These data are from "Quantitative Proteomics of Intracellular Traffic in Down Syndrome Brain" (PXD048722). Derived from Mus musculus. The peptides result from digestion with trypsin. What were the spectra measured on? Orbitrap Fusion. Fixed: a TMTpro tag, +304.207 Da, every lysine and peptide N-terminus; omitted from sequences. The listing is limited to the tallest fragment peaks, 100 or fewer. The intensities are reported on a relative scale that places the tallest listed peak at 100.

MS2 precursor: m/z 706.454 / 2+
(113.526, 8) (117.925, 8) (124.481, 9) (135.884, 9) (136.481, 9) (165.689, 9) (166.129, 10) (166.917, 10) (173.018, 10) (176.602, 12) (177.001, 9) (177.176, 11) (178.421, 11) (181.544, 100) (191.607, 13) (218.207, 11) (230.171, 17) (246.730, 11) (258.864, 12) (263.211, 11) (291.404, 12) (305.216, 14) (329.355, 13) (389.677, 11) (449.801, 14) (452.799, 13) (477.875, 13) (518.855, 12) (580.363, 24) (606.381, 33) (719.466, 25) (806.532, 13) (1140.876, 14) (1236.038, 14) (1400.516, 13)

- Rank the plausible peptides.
  SLTLIEK 90%

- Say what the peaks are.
  305.216: intact tag
580.363: y2
606.381: b3
719.466: b4
806.532: y4